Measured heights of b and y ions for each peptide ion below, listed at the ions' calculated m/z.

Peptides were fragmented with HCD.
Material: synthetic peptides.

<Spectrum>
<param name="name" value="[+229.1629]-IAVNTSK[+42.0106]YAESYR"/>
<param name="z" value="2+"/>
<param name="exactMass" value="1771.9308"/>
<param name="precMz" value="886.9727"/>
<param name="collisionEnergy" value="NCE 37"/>
<mz_array>175.119 338.182 343.254 414.291 425.214 513.360 554.257 625.294 627.403 728.450 788.357 815.482 958.463 985.588 1045.495 1146.543 1148.651 1219.688 1260.585 1348.731 1359.654 1430.691 1598.826</mz_array>
<intensity_array>60 13 100 100 57 41 8 14 26 18 13 19 7 20 13 13 8 7 27 5 18 41 4</intensity_array>
<assignment>"y1" "y2" "b1" "b2" "y3" "b3" "y4" "y5" "b4" "b5" "y6" "b6" "y7" "b7" "y8" "y9" "b8" "b9" "y10" "b10" "y11" "y12" "b12"</assignment>
</Spectrum>

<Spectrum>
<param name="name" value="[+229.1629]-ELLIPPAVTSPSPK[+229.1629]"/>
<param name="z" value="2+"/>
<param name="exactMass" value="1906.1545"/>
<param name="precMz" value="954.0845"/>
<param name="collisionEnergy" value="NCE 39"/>
<mz_array>359.213 376.276 472.297 473.328 560.361 585.381 605.356 657.413 698.465 744.445 845.493 944.561 1015.599 1112.651 1209.704</mz_array>
<intensity_array>37 5 70 49 4 100 11 27 29 9 6 2 2 3 13</intensity_array>
<assignment>"b1" "y1" "b2" "y2" "y3" "b3" "y10(2+)" "y4" "b4" "y5" "y6" "y7" "y8" "y9" "y10"</assignment>
</Spectrum>

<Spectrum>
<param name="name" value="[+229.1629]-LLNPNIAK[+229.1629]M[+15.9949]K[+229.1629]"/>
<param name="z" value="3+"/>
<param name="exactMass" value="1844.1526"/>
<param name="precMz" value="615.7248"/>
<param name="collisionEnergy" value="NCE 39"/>
<mz_array>343.254 376.276 440.788 456.338 476.307 523.311 532.849 570.381 589.870 638.397 661.932 667.434 695.418 735.449 751.960 781.477 880.569 894.561 951.606 965.598 1275.786 1469.891</mz_array>
<intensity_array>78 30 3 53 3 6 2 100 2 18 21 3 5 3 6 19 2 6 3 7 1 1</intensity_array>
<assignment>"b1" "y1" "y3(2+)" "b2" "y4(2+)" "y2" "y5(2+)" "b3" "y6(2+)" "y7(2+)" "b8(2+)" "b4" "y8(2+)" "b9(2+)" "y9(2+)" "b5" "y3" "b6" "y4" "b7" "y7" "b9"</assignment>
</Spectrum>

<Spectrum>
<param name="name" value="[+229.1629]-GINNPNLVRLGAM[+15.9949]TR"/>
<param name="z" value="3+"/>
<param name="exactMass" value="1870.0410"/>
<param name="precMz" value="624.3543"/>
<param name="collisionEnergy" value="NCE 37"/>
<mz_array>175.119 212.105 276.167 514.319 604.359 628.362 664.345 724.930 839.457</mz_array>
<intensity_array>50 12 12 38 25 100 12 12 25</intensity_array>
<assignment>"y1" "y3(2+)" "y2" "b3" "b9(2+)" "b4" "y6" "b12(2+)" "b6"</assignment>
</Spectrum>

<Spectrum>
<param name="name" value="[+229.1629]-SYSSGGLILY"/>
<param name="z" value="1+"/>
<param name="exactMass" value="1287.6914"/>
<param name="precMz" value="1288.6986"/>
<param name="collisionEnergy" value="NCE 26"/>
<mz_array>317.202 480.266 567.298 654.330 711.351 768.373 881.457 972.504 994.541 1107.625</mz_array>
<intensity_array>3 8 8 9 7 15 62 1 100 83</intensity_array>
<assignment>"b1" "b2" "b3" "b4" "b5" "b6" "b7" "y9" "b8" "b9"</assignment>
</Spectrum>

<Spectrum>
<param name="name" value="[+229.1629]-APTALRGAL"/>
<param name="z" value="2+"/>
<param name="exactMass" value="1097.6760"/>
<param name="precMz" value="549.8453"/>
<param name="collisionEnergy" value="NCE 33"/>
<mz_array>132.102 203.139 260.160 301.207 398.260 399.745 416.262 420.269 448.779 484.298 499.308 529.346 570.345 600.383 683.429 701.430 798.483</mz_array>
<intensity_array>7 5 2 78 2 5 3 44 5 11 6 2 32 3 16 5 100</intensity_array>
<assignment>"y1" "y2" "y3" "b1" "b2" "y8(2+)" "y4" "b6(2+)" "b7(2+)" "b8(2+)" "b3" "y5" "b4" "y6" "b5" "y7" "y8"</assignment>
</Spectrum>

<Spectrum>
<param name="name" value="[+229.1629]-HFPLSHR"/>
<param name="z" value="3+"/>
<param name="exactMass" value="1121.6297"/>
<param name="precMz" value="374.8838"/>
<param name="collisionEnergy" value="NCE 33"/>
<mz_array>156.593 175.119 184.118 200.109 257.652 305.177 306.179 312.178 367.229 399.210 512.294 514.298 609.347 611.350</mz_array>
<intensity_array>1 29 9 1 6 17 4 6 100 53 34 41 34 2</intensity_array>
<assignment>"y2(2+)" "y1" "b1(2+)" "y3(2+)" "b2(2+)" "y5(2+)" "b3(2+)" "y2" "b1" "y3" "y4" "b2" "y5" "b3"</assignment>
</Spectrum>

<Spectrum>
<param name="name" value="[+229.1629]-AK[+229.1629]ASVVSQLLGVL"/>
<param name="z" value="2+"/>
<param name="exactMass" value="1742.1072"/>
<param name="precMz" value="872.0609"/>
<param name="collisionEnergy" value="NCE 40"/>
<mz_array>132.102 231.170 301.207 507.839 551.355 615.385 658.465 671.927 728.469 729.502 756.979 816.534 915.603 1014.671 1101.703 1229.762 1342.846</mz_array>
<intensity_array>2 3 3 56 59 100 6 25 3 4 2 7 10 8 7 5 1</intensity_array>
<assignment>"y1" "y2" "b1" "b6(2+)" "b7(2+)" "b8(2+)" "b2" "b9(2+)" "b10(2+)" "b3" "b11(2+)" "b4" "b5" "b6" "b7" "b8" "b9"</assignment>
</Spectrum>

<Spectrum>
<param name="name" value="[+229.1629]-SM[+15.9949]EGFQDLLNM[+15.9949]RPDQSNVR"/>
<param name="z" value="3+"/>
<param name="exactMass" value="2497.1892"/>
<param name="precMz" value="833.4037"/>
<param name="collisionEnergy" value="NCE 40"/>
<mz_array>175.119 274.187 317.202 388.230 408.204 464.238 475.262 486.254 593.280 603.321 650.302 718.348 729.878 797.370 815.401 925.429 971.502 1012.474 1040.456 1153.540 1162.546 1266.624</mz_array>
<intensity_array>58 11 25 7 4 5 16 9 5 100 15 9 2 12 67 2 2 3 15 7 3 3</intensity_array>
<assignment>"y1" "y2" "b1" "y3" "y7(2+)" "b2" "y4" "y8(2+)" "b3" "y5" "b4" "y6" "y12(2+)" "b5" "y7" "b6" "y8" "b15(2+)" "b7" "b8" "b18(2+)" "b9"</assignment>
</Spectrum>

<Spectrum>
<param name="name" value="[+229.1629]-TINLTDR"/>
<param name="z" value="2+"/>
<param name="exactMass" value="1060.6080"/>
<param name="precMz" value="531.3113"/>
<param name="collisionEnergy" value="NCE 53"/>
<mz_array>175.119 290.146 331.218 391.194 444.302 558.345 618.321 671.429</mz_array>
<intensity_array>100 8 55 5 38 54 3 3</intensity_array>
<assignment>"y1" "y2" "b1" "y3" "b2" "b3" "y5" "b4"</assignment>
</Spectrum>

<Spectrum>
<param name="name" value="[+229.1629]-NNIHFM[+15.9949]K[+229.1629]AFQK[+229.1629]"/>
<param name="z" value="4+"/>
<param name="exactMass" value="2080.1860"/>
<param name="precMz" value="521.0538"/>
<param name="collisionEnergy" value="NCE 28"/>
<mz_array>344.213 354.703 376.276 428.237 453.925 458.256 458.605 477.604 501.755 526.627 540.352 569.313 571.340 613.870 651.403 687.404 708.399 722.440 755.934</mz_array>
<intensity_array>7 100 27 20 13 40 13 27 7 47 27 13 80 40 13 80 20 13 13</intensity_array>
<assignment>"b1" "b4(2+)" "y1" "b5(2+)" "b7(3+)" "b2" "y7(3+)" "b8(3+)" "b6(2+)" "b9(3+)" "y5(2+)" "b10(3+)" "b3" "y6(2+)" "y3" "y7(2+)" "b4" "y4" "y8(2+)"</assignment>
</Spectrum>

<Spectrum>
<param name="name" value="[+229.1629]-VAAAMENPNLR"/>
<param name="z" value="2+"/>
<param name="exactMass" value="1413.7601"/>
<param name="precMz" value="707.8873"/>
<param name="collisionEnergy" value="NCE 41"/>
<mz_array>175.119 288.203 329.239 400.276 471.313 499.299 542.350 613.342 673.390 742.384 802.433 873.425 916.476 944.462 1015.499 1086.536</mz_array>
<intensity_array>100 16 52 42 43 31 68 37 33 5 35 7 29 9 10 28</intensity_array>
<assignment>"y1" "y2" "b1" "b2" "b3" "y4" "b4" "y5" "b5" "y6" "b6" "y7" "b7" "y8" "y9" "y10"</assignment>
</Spectrum>

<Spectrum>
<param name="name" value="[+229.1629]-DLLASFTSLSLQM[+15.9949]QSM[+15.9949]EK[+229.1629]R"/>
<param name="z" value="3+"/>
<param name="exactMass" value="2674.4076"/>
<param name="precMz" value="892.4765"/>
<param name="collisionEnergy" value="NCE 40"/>
<mz_array>175.119 266.692 331.213 345.197 458.281 532.377 571.365 642.402 661.419 729.434 876.503 977.551 1064.583 1177.667 1264.699</mz_array>
<intensity_array>34 28 6 100 60 14 56 49 3 45 15 11 9 4 5</intensity_array>
<assignment>"y1" "y2(2+)" "y3(2+)" "b1" "b2" "y2" "b3" "b4" "y3" "b5" "b6" "b7" "b8" "b9" "b10"</assignment>
</Spectrum>